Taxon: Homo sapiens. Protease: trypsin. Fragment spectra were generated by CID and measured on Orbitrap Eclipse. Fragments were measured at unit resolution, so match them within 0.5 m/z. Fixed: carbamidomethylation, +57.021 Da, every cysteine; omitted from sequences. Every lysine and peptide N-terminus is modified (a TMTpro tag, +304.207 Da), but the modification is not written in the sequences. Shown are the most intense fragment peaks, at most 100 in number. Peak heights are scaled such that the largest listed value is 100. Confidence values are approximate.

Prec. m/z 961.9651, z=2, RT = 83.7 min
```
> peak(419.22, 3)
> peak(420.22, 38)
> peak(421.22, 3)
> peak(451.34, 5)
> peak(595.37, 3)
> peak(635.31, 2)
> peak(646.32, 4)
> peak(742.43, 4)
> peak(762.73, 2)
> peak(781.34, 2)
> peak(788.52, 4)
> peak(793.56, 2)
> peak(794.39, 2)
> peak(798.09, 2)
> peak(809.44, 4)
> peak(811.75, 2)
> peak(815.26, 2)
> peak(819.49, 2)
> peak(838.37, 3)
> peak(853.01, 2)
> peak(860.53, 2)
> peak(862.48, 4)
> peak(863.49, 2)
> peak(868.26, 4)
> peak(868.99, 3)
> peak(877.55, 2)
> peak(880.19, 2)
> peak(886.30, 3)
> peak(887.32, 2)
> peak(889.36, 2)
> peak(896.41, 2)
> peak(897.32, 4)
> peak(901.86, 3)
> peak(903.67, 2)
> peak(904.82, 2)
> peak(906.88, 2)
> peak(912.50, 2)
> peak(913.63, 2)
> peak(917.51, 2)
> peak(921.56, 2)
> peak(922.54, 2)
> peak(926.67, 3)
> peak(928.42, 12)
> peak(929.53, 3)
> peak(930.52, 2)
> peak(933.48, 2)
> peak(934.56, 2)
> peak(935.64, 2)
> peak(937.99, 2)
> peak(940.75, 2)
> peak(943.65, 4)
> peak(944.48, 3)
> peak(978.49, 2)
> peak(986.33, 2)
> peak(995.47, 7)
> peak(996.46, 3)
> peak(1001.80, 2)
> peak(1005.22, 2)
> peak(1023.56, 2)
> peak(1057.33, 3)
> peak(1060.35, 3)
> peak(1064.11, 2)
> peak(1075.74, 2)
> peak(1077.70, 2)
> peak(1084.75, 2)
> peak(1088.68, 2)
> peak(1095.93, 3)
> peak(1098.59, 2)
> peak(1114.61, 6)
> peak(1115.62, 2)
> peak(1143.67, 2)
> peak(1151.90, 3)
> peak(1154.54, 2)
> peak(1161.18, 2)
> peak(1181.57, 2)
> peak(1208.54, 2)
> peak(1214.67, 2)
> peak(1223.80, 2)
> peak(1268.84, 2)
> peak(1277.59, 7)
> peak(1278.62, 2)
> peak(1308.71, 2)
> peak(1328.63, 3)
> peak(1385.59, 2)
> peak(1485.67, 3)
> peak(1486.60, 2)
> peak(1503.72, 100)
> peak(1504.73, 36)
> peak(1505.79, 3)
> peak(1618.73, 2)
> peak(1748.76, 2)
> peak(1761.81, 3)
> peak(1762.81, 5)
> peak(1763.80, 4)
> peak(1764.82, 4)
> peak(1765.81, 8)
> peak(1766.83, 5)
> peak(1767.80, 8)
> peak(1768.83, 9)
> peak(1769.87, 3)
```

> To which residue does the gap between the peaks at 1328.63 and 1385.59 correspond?
Subtraction gives 56.96, which matches the residue mass of glycine (G) (57.02).

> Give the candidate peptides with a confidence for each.
DPEYGEWFGYLSR
Est. probability: 99%

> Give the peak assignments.
1503.72 [y12]; 420.22 [b1]; 1504.73 [y12+i]; 928.42 [y7]; 1277.59 [y10]; 995.47 [b6]; 1114.61 [y9]; 742.43 [y6]; 809.44 [b4]; 646.32 [b3]; 1485.67 [y12-H2O]; 838.37 [a5]; 1328.63 [b8]; 929.53 [y7+i]; 421.22 [b1+i]; 595.37 [y5]; 996.46 [b6+i]; 1115.62 [y9+i]; 1181.57 [b7]; 1278.62 [y10+i]; 1385.59 [b9]; 1486.60 [y12-H2O+i]

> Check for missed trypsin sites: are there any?
It has none.